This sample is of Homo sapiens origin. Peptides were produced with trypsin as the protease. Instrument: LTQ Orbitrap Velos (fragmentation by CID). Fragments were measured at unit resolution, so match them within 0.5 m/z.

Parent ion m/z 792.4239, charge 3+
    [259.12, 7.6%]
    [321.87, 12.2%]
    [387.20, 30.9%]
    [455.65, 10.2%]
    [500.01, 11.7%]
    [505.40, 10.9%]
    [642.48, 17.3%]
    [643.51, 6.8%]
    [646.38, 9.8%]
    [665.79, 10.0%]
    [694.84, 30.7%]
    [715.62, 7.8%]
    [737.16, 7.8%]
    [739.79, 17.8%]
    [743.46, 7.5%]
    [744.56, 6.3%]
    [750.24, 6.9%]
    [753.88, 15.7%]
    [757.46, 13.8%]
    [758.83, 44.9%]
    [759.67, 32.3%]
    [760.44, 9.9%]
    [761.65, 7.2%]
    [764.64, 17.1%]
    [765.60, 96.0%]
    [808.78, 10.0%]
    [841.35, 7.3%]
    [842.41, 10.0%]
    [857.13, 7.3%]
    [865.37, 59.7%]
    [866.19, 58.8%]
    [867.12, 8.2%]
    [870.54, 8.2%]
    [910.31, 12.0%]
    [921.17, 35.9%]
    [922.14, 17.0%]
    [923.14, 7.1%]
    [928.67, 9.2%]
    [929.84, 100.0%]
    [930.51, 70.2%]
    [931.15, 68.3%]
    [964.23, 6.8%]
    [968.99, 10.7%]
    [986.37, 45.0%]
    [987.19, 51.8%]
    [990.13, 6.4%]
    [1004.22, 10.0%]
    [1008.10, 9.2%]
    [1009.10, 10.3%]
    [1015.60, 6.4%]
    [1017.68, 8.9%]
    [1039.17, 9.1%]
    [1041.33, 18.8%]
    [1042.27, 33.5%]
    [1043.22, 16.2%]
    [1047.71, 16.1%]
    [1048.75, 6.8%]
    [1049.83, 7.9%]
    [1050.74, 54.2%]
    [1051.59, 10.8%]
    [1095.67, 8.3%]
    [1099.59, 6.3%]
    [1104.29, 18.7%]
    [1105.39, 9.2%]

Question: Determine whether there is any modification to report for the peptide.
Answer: Yes. To be listed: oxidation on M2, a heavy SILAC label on R16 and a SILAC label on K20.

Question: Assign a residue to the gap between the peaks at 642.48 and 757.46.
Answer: Peak-to-peak difference 114.98; matches aspartate (D), residue mass 115.03.

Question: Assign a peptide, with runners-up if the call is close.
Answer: QM(ox)QLENVSVALEFLDR(+6)ESIK(+4) (confidence 0.99)

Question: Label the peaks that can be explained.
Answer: y5^2 (321.87); y5 (642.48); y5 isotope (643.51); b5 (646.38); y11^2 (665.79); y12^2 (715.62); y6 (757.46); y13^2 (758.83); y14^2 (808.78); b7-18 (841.35); b7-17 (842.41); y15^2 (865.37); y7 (870.54); y16^2 (929.84); y17^2 (986.37); b17-18^2 (1004.22); y8 (1017.68); b18-18^2 (1047.71); y18^2 (1050.74); b10-17 (1099.59); b19-18^2 (1104.29)

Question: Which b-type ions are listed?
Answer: b5.